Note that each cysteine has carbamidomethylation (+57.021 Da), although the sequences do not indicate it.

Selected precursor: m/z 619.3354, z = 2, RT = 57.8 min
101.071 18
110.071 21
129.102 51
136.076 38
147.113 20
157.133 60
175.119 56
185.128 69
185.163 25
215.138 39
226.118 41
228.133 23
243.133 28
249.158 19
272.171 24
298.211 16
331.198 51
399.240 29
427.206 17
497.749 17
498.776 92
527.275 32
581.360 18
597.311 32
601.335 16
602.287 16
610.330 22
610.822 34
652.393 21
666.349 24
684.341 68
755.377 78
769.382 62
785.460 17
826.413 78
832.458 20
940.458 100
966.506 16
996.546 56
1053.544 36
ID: ALLNAASGIHDR
Conf.: confident
Lower-ranked matches: nothing close
Modified residues: none
Calculated monoisotopic mass: 1236.6575 Da
Error: -1.0 ppm
Share of listed intensity explained: 50%
Bonds covered: 8 of 11
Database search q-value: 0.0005
Specificity: one end was not made by the enzyme
Order not shown by the fragments: A1-L2, G8-I9, H10-D11
Ion assignments:
110.071  imm(H)
157.133  a2
175.119  y1
185.128  b2
228.133  int LN
298.211  b3
427.206  y3
527.275  y10++
597.311  y5
610.330  prec-H2O++
610.822  prec-NH3++
684.341  y6
755.377  y7
826.413  y8
940.458  y9
1053.544  y10

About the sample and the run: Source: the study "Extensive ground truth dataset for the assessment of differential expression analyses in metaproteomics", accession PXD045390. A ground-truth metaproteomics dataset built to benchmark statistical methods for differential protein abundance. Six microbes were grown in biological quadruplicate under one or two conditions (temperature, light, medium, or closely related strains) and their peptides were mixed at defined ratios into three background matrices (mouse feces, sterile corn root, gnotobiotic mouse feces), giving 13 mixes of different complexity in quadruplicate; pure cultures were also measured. Peptides were generated by digestion with trypsin. Run on Orbitrap Exploris 480, fragmented with HCD.